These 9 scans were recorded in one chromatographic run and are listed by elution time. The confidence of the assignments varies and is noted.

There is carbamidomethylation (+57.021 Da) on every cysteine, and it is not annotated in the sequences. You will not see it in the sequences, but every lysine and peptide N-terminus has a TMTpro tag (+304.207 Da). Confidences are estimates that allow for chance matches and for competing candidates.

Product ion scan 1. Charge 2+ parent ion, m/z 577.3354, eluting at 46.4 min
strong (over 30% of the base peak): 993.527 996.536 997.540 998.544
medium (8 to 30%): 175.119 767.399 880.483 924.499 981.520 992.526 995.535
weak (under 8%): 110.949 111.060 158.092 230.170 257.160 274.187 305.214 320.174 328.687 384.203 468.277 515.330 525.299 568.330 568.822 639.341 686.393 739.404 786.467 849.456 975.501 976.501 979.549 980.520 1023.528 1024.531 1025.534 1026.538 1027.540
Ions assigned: y1 = 175.119, y2 = 274.187, y4 = 515.330, y6 = 686.393, b1 = 468.277, b2 = 525.299, b3 = 639.341, b4 = 767.399, b5 = 880.483, b6 = 979.549, y1-NH3 = 158.092, y2-NH3 = 257.160, a4 = 739.404, parent-H2O 2+ = 568.330, parent-NH3 2+ = 568.822, cleaved tag = 305.214
Proposed peptide: YGNQLVR
P(correct): 99%
Next best: nothing close

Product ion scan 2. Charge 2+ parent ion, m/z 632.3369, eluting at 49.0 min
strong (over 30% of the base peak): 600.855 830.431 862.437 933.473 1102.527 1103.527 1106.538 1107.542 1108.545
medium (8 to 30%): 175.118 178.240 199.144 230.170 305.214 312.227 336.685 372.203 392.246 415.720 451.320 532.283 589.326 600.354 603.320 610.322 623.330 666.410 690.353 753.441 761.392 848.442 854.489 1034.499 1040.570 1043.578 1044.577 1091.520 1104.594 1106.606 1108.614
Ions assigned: y1 = 175.118, parent-H2O 2+ = 623.330, cleaved tag = 305.214
Proposed peptide: FQTTYGSR
P(correct): 60%
Next best: nothing close

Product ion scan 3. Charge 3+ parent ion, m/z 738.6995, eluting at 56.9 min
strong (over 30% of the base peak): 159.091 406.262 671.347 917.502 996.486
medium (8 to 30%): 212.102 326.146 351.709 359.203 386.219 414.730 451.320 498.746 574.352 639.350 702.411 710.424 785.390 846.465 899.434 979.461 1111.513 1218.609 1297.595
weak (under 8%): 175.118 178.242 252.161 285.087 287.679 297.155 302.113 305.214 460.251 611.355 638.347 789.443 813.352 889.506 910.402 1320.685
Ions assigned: y1 = 175.118, y3 = 359.203, y4 = 460.251, y6 = 671.347, y7 = 785.390, y8 = 899.434, y9 = 996.486, y9 2+ = 498.746, y10 = 1111.513, y11 = 1297.595, b1 = 406.262, b3 = 574.352, b4 = 702.411, b5 = 789.443, b6 = 846.465, b7 = 917.502, b9 = 1218.609, y9-NH3 = 979.461, a7 = 889.506, PN internal = 212.102, PAQ internal = 297.155, WD internal = 302.113, PNN internal = 326.146, immonium W = 159.091, cleaved tag = 305.214
Proposed peptide: TPAQSGAWDPNNPNTPSR
P(correct): 99%
Next best: nothing close

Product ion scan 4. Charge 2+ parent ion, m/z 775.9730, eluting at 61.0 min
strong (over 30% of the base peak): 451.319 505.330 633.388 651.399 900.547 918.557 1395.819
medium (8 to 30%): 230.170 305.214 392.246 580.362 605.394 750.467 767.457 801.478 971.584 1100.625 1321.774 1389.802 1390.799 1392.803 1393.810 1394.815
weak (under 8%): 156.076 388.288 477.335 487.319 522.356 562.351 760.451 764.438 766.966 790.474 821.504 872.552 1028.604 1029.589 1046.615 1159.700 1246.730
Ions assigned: y1 = 451.319, y2 = 580.362, y3 = 651.399, y4 = 750.467, y5 = 821.504, y6 = 918.557, y7 = 1046.615, y8 = 1159.700, b1 = 392.246, b2 = 505.330, b3 = 633.388, b5 = 801.478, b6 = 900.547, b7 = 971.584, b8 = 1100.625, y2-H2O = 562.351, y7-H2O = 1028.604, y7-NH3 = 1029.589, b2-H2O = 487.319, a2 = 477.335, a3 = 605.394, a6 = 872.552, parent-H2O 2+ = 766.966, parent-NH3 2+ = 767.457, cleaved tag = 305.214
Proposed peptide: SLQPAVAEK
P(correct): 99%
Next best: nothing close

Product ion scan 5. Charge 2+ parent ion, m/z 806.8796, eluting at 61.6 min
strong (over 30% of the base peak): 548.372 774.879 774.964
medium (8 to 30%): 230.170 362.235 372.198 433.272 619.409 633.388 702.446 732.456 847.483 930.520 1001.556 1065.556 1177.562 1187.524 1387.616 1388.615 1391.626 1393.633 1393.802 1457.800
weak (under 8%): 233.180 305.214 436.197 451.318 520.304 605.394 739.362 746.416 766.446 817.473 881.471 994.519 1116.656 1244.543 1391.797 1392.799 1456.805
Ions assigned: y3 = 436.197, b1 = 362.235, b4 = 746.416, b8 = 1177.562, y3-CH4SO = 372.198, y10-CH4SO = 1187.524, parent-CH4SO 2+ = 774.879, cleaved tag = 305.214
Proposed peptide: GPWTCVGDM(ox)NR
P(correct): 90%
Next best: nothing close

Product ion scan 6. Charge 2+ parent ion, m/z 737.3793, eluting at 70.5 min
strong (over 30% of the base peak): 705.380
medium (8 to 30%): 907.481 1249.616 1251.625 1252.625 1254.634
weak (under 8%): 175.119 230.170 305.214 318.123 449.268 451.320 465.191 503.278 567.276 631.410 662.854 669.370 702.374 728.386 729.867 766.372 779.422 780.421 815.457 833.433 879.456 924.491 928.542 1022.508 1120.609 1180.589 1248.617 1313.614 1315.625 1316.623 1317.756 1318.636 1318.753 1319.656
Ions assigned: y1 = 175.119, y6 = 779.422, y7 = 907.481, y8 = 1022.508, b2 = 567.276, b4 = 766.372, b5 = 879.456, y2-NH3 = 318.123, y3-NH3 = 465.191, b2-CH4SO = 503.278, b4-CH4SO = 702.374, b5-CH4SO = 815.457, b6-CH4SO = 928.542, parent-CH4SO 2+ = 705.380, cleaved tag = 305.214
Proposed peptide: M(ox)DQAIIFCR
P(correct): 90%
Next best: nothing close

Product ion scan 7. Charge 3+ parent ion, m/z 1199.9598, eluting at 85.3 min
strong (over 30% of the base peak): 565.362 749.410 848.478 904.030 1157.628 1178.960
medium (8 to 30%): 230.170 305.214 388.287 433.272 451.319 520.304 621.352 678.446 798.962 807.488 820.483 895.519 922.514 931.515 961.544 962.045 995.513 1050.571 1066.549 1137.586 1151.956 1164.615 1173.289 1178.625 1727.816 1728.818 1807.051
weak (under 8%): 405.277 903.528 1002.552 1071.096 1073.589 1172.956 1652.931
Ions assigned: y1 = 451.319, y2 = 565.362, y3 = 678.446, y4 = 807.488, y5 = 922.514, y6 = 1050.571, y7 = 1164.615, y8 2+ = 798.962, y10 = 1807.051, y10 2+ = 904.030, y11 2+ = 961.544, b1 = 433.272, b2 = 520.304, b3 = 621.352, b4 = 749.410, b5 = 848.478, b6 = 995.513, b7 = 1066.549, b8 = 1137.586, y10-NH3 2+ = 895.519, y15-H2O 2+ = 1178.625, b6-CH4SO = 931.515, b7-CH4SO = 1002.552, b8-CH4SO = 1073.589, b14-CH4SO = 1727.816, a1 = 405.277, a5 = 820.483, cleaved tag = 305.214, y11 2+ isotope = 962.045, b14-CH4SO isotope = 1728.818
Proposed peptide: QSTQVM(ox)AASM(ox)SAFDPLKNQDEINK
P(correct): 99%
Next best: nothing close

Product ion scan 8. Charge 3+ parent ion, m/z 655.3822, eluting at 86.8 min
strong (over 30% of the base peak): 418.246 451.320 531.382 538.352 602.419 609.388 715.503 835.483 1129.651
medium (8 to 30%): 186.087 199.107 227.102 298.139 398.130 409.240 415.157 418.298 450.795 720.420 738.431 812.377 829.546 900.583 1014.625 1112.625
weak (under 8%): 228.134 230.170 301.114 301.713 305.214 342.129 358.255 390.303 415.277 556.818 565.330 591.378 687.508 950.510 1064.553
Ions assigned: y1 = 451.320, y2 = 538.352, y3 = 609.388, y4 = 738.431, y5 = 835.483, y5 2+ = 418.246, y6 = 950.510, y7 = 1064.553, b1 = 418.298, b2 = 531.382, b3 = 602.419, b4 = 715.503, b5 = 829.546, b6 = 900.583, b7 = 1014.625, b8 = 1129.651, y3-H2O = 591.378, y4-H2O = 720.420, y5-H2O 2+ = 409.240, b8-NH3 = 1112.625, a1 = 390.303, a4 = 687.508, NA internal = 186.087, PE-CO internal = 199.107, PE internal = 227.102, IN internal = 228.134, PEA internal = 298.139, AND internal = 301.114, DPE internal = 342.129, NAND internal = 415.157, cleaved tag = 305.214
Proposed peptide: LIAINANDPEASK
P(correct): 99%
Next best: nothing close

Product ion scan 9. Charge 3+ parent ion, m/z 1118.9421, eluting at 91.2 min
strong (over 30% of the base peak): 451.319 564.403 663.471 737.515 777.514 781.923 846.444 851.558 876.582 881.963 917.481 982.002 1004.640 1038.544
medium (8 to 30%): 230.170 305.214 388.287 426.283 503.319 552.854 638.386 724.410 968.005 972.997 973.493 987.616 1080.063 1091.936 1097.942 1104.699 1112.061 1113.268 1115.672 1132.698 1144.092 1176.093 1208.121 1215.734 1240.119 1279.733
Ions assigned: y1 = 451.319, y2 = 564.403, y3 = 663.471, y4 = 777.514, y5 = 876.582, y6 = 1004.640, y7 = 1132.698, y8 = 1279.733, b1 = 737.515, b2 = 851.558, b2 2+ = 426.283, b4 2+ = 503.319, b5 = 1104.699, b5 2+ = 552.854, b7 2+ = 638.386, b9 2+ = 724.410, b10 2+ = 781.923, b11 2+ = 846.444, b12 2+ = 881.963, b13 2+ = 917.481, b14 2+ = 982.002, b15 2+ = 1038.544, b16 2+ = 1112.061, b17 2+ = 1176.093, b18 2+ = 1240.119, y7-NH3 = 1115.672, y8-CH4SO = 1215.734, b4-H2O = 987.616, b14-H2O 2+ = 972.997, b14-NH3 2+ = 973.493, parent-NH3 3+ = 1113.268, cleaved tag = 305.214
Proposed peptide: KNPGVGNGDDEAAELM(ox)QQVNVLK
P(correct): 99%
Next best: nothing close

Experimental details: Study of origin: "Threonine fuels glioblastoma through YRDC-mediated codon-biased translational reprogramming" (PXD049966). Species of origin: Homo sapiens. The sample: strain: GSC456; material: glioblastoma stem cells; health: glioblastoma; fraction: 04. Proteins were subjected to digestion with trypsin. The measurements used Orbitrap Fusion Lumos as the mass spectrometer and HCD for fragmentation.